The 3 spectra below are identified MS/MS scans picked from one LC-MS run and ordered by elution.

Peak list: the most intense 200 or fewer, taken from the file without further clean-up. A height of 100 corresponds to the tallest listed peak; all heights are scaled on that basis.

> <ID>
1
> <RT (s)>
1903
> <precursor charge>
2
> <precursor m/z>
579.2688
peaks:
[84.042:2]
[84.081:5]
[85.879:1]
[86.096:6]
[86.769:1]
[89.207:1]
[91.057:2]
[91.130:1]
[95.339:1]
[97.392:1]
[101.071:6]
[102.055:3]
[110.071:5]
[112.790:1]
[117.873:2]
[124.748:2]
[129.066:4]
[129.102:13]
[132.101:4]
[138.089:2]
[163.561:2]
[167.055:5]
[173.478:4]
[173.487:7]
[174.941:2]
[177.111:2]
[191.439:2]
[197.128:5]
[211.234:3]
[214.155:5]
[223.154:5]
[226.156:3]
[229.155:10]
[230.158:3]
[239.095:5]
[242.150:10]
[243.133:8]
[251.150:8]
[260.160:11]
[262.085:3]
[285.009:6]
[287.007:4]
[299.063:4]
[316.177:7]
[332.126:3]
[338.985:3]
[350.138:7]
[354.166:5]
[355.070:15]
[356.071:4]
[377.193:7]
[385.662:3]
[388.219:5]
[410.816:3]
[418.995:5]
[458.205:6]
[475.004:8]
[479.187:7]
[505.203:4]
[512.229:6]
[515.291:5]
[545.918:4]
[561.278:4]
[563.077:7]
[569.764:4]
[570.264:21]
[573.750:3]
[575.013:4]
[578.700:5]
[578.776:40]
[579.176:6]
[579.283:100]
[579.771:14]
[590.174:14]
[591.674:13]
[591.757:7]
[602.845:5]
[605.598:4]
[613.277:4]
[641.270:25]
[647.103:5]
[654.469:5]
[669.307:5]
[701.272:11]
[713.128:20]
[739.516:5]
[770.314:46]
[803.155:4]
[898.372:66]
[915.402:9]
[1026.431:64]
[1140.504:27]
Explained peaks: 132.101 [y(1)], 260.160 [y(2)], 388.219 [y(3)], 251.150 [b(2)], 512.229 [b(4)], 641.270 [b(5)], 770.314 [b(6)], 385.662 [b(6)^2], 898.372 [b(7)], 1026.431 [b(8)], 242.150 [y(2)-H2O], 243.133 [y(2)-NH3], 505.203 [b(8)-NH3^2], 223.154 [a(2)], 613.277 [a(5)], 570.264 [precursor-H2O^2], 262.085 [int. M[Oxidation]N], 86.096 [L/I immonium], 101.071 [Q immonium], 102.055 [E immonium], 110.071 [H immonium]
Best candidate: HLM[Oxidation]NEEQQL
Confidence: very strong
PTMs: oxidation on M3; Monoisotopic mass: 1156.5183 Da; Explained intensity: 37%; Protein's organism: Homo sapiens

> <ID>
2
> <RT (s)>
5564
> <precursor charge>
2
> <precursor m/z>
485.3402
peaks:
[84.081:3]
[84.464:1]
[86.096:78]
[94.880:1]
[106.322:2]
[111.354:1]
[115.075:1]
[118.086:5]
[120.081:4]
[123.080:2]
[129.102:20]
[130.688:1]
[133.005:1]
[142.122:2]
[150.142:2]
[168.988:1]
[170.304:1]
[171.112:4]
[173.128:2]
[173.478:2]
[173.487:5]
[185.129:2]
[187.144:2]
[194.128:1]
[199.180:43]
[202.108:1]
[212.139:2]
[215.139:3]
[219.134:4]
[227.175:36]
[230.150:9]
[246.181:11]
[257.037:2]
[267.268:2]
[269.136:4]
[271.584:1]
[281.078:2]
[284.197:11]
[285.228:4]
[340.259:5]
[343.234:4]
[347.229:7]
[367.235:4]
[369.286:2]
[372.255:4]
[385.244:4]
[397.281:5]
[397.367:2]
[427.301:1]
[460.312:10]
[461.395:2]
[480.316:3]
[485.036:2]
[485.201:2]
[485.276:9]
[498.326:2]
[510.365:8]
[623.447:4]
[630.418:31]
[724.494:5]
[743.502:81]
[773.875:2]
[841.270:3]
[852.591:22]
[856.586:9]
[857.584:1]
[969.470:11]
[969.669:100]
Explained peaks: 219.134 [y(2)], 347.229 [y(3)], 460.312 [y(4)], 630.418 [y(6)], 743.502 [y(7)], 372.255 [y(7)^2], 856.586 [y(8)], 227.175 [b(2)], 340.259 [b(3)], 397.281 [b(4)], 510.365 [b(5)], 623.447 [b(6)], 199.180 [a(2)], 369.286 [a(4)], 969.669 [precursor], 171.112 [int. IG], 284.197 [int. LIG], 84.081 [K-NH3 immonium], 86.096 [L/I immonium], 857.584 [y(8) iso1]
Best candidate: LLIGLLKSL
Confidence: very strong
PTMs: none; Monoisotopic mass: 968.6634 Da; Explained intensity: 71%; Protein's organism: Homo sapiens

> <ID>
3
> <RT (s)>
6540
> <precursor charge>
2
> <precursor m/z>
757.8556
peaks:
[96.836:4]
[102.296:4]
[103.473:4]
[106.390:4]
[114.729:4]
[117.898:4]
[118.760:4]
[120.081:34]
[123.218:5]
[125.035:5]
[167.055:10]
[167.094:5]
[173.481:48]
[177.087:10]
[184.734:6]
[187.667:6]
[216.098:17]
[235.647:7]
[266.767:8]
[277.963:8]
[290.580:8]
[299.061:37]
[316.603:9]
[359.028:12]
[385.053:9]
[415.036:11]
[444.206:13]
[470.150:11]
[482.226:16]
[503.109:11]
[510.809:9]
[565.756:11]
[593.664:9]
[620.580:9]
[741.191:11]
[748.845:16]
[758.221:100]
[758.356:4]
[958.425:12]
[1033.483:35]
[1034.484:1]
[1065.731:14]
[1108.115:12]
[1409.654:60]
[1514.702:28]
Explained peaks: 177.087 [y(2)], 482.226 [y(5)], 958.425 [y(9)], 216.098 [b(2)], 444.206 [b(4)], 1033.483 [b(9)], 1409.654 [b(13)], 748.845 [precursor-H2O^2], 1514.702 [precursor], 120.081 [F immonium], 1034.484 [b(9) iso1]
Best candidate: SQLDLFDDVGTFAS
Confidence: strong
PTMs: none; Monoisotopic mass: 1513.6937 Da; Explained intensity: 36%; Protein's organism: Homo sapiens

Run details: Derived from Homo sapiens. Experimental condition: run type: fraction series; strain: SK-N-MC expressing HLA-A*02:01; material: cells; health: Ewing sarcoma; treatment: untreated; extract: HLA class I peptides (bb7.2 immunoprecipitation); fraction: 5. No protease step here; the peptides were measured undigested. Spectra from Orbitrap Fusion.